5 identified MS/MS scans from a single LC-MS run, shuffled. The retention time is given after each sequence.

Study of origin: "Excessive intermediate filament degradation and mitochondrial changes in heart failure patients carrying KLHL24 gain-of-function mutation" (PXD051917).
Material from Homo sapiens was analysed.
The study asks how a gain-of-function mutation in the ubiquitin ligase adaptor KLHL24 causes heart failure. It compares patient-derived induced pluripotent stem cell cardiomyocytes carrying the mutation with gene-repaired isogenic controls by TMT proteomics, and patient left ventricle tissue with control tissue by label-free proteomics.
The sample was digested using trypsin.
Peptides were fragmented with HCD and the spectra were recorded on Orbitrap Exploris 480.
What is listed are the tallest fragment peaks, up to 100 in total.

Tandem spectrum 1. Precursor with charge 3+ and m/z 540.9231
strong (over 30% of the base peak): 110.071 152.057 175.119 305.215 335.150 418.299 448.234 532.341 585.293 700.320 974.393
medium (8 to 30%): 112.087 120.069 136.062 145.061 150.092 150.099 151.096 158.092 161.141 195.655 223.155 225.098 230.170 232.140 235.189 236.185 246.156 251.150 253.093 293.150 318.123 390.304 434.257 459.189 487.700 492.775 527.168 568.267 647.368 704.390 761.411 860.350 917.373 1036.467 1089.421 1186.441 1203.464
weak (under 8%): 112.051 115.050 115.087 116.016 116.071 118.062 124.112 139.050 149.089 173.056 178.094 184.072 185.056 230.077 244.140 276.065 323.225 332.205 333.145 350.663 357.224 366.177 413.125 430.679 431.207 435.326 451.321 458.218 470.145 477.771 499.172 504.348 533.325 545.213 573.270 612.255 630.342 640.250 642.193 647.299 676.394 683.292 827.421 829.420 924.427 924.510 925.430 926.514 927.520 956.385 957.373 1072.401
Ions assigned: y1+ (175.12), y2+ (335.15), y3+ (448.23), y4+ (585.29), y4++ (293.15), y5+ (700.32), y5++ (350.66), y6+ (860.35), y6++ (430.68), y7+ (917.37), y7++ (459.19), y8+ (974.39), y8++ (487.70), y9+ (1089.42), y9++ (545.21), y10+ (1203.46), b1+ (418.30), b2+ (532.34), b3+ (647.37), b4+ (704.39), b5+ (761.41), b7+ (1036.47), y1-NH3+ (158.09), y2-NH3+ (318.12), y3-NH3+ (431.21), y4-NH3+ (568.27), y5-NH3+ (683.29), y8-H2O+ (956.39), y8-NH3+ (957.37), y9-NH3+ (1072.40), y10-NH3+ (1186.44), b3-NH3+ (630.34), a1+ (390.30), a2+ (504.35), a4+ (676.39), int. GG (115.05), int. N[Deamidated]G-CO (145.06), int. N[Deamidated]G (173.06), int. HI-CO (223.16), int. DH-CO (225.10), int. NN[Deamidated] (230.08), int. HI (251.15), int. DH (253.09), int. C[Carbamidomethyl]D (276.07), int. DHI (366.18), int. C[Carbamidomethyl]DH (413.13), int. GC[Carbamidomethyl]DH (470.15), H immonium (110.07), R-NH3 immonium (112.09), whole tag (305.22)
Potential peptides:
1. [TMTpro]-LNN[Deamidated]GGC[Carbamidomethyl]DHIC[Carbamidomethyl]R (99%)
Recorded at 55.3 min

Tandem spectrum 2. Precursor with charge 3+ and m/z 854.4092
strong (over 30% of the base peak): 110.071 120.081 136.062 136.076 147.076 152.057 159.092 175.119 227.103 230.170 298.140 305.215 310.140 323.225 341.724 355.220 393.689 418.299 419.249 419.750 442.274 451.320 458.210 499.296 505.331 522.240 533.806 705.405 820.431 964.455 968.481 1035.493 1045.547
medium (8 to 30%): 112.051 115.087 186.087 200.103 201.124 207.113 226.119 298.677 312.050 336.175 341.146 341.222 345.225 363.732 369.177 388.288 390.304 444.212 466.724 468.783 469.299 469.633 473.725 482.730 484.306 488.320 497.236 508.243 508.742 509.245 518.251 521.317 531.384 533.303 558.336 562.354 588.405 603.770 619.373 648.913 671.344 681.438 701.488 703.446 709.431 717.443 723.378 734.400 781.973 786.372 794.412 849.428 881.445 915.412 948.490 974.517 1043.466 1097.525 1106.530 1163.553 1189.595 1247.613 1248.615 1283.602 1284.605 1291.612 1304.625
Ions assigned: y1+ (147.08), y2+ (310.14), b1+ (418.30), b2+ (505.33), b3+ (562.35), b4+ (619.37), b5+ (734.40), b6+ (849.43), b7+ (964.46), b8+ (1035.49), b9+ (1106.53), b10+ (1163.55), b11+ (1291.61), a1+ (390.30), int. AAG (200.10), int. PEA (298.14), int. PEAA (369.18), int. PEAAQ (497.24), F immonium (120.08), Y immonium (136.08), whole tag (305.22)
Potential peptides:
1. [TMTpro]-LSGGDDDAAGQFFPEAAQVAYQ (99%)
Recorded at 116.4 min

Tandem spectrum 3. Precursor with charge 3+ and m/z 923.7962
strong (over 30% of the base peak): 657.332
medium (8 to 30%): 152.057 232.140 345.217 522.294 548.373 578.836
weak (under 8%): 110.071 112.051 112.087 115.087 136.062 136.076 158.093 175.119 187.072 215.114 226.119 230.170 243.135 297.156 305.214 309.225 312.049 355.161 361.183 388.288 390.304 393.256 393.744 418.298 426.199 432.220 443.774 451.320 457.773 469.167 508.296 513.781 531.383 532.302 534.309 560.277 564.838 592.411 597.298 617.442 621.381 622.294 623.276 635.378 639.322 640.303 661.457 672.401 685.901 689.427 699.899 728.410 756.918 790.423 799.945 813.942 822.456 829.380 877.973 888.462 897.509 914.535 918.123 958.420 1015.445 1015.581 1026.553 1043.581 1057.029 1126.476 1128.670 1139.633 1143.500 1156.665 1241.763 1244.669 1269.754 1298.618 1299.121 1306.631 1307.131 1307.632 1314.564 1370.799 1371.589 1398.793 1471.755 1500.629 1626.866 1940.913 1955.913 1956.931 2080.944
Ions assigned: y1+ (175.12), y2+ (232.14), y3+ (361.18), y4+ (432.22), y5+ (560.28), y6+ (657.33), y8+ (829.38), y9+ (958.42), y10+ (1015.45), y11+ (1143.50), y13+ (1314.56), y14+ (1371.59), y15+ (1500.63), y20+ (2080.94), b1+ (418.30), b3+ (689.43), b3++ (345.22), b4++ (393.74), b5+ (914.54), b5++ (457.77), b6+ (1043.58), b6++ (522.29), b7+ (1156.67), b7++ (578.84), b8+ (1269.75), b8++ (635.38), b9+ (1398.79), b9++ (699.90), b10++ (728.41), b11++ (756.92), b12+ (1626.87), b12++ (813.94), b13++ (877.97), b17++ (1057.03), y1-NH3+ (158.09), y2-NH3+ (215.11), y6-H2O+ (639.32), y6-NH3+ (640.30), y11-NH3+ (1126.48), b3-NH3+ (672.40), b5-NH3+ (897.51), b6-NH3+ (1026.55), b6-NH3++ (513.78), b7-NH3+ (1139.63), a1+ (390.30), a6+ (1015.58), a7+ (1128.67), a9+ (1370.80), precursor-NH3+++ (918.12), int. EG (187.07), int. PQ (226.12), int. EL (243.14), int. PQA (297.16), int. PQE (355.16), int. PQAE (426.20), R-NH3 immonium (112.09), whole tag (305.21)
Potential peptides:
1. [TMTpro]-LRDPQELLEGGNQGEGDPQAEGR (99%)
Recorded at 86.5 min

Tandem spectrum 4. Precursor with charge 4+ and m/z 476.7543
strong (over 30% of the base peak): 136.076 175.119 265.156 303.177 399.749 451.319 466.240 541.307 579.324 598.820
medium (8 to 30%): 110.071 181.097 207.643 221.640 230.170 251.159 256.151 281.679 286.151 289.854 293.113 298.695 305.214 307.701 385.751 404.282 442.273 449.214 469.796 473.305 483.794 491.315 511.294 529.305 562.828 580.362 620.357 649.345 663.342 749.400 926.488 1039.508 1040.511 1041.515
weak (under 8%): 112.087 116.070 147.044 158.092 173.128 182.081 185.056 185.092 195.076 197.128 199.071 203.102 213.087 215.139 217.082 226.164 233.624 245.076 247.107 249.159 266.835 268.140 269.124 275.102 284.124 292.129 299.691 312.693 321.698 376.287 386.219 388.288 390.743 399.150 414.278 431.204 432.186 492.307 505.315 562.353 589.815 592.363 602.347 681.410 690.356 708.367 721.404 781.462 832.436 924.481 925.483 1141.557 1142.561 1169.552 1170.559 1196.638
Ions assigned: y1+ (175.12), y2+ (303.18), y3+ (466.24), y3++ (233.62), y4+ (579.32), y5+ (708.37), b1+ (442.27), b1++ (221.64), b2++ (299.69), b4++ (399.75), b4+++ (266.84), b6++ (483.79), b7++ (541.31), b8+ (1196.64), b8++ (598.82), b9++ (663.34), y1-NH3+ (158.09), y2-NH3+ (286.15), y3-NH3+ (449.21), y5-H2O+ (690.36), b2-H2O+ (580.36), b4-NH3+ (781.46), b4-H2O++ (390.74), b8-H2O++ (589.82), a1+ (414.28), int. SP (185.09), int. DE-CO (217.08), int. DE (245.08), int. PAD (284.12), int. YQ (292.13), int. PADD (399.15), H immonium (110.07), R-NH3 immonium (112.09), Y immonium (136.08), whole tag (305.21)
Potential peptides:
1. [TMTpro]-HRLSPADDELYQR (99%)
Recorded at 59.6 min

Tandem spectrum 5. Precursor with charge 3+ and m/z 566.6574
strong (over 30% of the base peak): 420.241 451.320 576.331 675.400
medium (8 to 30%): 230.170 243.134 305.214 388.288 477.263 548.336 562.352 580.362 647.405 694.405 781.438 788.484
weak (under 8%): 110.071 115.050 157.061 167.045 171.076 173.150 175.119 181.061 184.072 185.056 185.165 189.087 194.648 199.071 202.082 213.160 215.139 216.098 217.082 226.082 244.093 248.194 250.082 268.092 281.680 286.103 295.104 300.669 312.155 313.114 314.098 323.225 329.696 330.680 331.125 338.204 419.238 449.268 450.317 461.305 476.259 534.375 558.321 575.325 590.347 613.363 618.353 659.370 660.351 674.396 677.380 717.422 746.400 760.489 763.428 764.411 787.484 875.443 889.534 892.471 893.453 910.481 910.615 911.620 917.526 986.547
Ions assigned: y1+ (451.32), y2+ (580.36), y3+ (694.41), y4+ (781.44), y5+ (910.48), b1+ (420.24), b2+ (477.26), b3+ (576.33), b4+ (675.40), b5+ (788.48), b6+ (917.53), y2-H2O+ (562.35), y2-H2O++ (281.68), y3-NH3+ (677.38), y4-H2O+ (763.43), y4-NH3+ (764.41), y5-H2O+ (892.47), y5-NH3+ (893.45), b3-H2O+ (558.32), b7-H2O+ (986.55), a2+ (449.27), a3+ (548.34), a4+ (647.41), a5+ (760.49), a6+ (889.53), int. SN-H2O (184.07), int. VL-CO (185.17), int. ES-CO (189.09), int. ES-H2O (199.07), int. SN (202.08), int. VL (213.16), int. LE-CO (215.14), int. NE-CO (216.10), int. ES (217.08), int. NE-H2O (226.08), int. LE (243.13), int. NE (244.09), int. ESN-H2O (313.11), int. ESN (331.13), whole tag (305.21)
Potential peptides:
1. [TMTpro]-N[Deamidated]GVVLESNEK[TMTpro] (99%)
Recorded at 76.7 min